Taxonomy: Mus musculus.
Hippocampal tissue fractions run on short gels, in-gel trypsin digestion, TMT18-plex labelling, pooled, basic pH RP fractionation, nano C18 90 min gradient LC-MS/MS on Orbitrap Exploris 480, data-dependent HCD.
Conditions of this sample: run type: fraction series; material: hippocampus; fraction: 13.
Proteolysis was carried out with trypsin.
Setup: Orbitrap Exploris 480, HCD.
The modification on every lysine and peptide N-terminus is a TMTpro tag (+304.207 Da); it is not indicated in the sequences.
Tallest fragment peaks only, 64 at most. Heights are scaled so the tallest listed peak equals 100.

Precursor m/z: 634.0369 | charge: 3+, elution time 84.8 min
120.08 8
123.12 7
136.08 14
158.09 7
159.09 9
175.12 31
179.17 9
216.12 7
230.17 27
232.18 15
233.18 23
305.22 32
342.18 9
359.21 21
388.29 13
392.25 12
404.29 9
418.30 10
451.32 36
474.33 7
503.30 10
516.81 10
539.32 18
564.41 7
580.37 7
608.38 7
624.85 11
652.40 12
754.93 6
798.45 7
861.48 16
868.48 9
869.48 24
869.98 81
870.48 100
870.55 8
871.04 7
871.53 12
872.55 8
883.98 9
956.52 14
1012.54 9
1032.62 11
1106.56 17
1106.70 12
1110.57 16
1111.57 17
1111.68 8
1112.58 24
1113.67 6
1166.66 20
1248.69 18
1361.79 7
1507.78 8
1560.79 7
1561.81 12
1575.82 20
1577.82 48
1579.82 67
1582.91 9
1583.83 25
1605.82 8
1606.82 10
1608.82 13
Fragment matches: 175.12 y1 | 359.21 y3 | 1032.62 y7 | 516.81 y7^2 | 1248.69 y9 | 624.85 y9^2 | 1361.79 y10 | 754.93 y11^2 | 392.25 b1 | 539.32 b2 | 652.40 b3 | 868.48 b5 | 1012.54 b7 | 158.09 y1-NH3 | 342.18 y3-NH3 | 870.55 y5-H2O | 871.53 y5-NH3 | 120.08 imm(F) | 305.22 cleaved tag
Match: SFLSESGPKPSR
Certainty: very strong, 99%
Elemental formula: C72[13C]14H140N18[15N]4O25
Error: +9.3 ppm
Backbone bonds with an ion: 7 of 11
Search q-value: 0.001
Protein: Sentrin-specific protease 7 (Senp7, Q8BUH8)
Order not fixed by the main ion series: S4-E5, S6-G7, P8-K9, P10-S11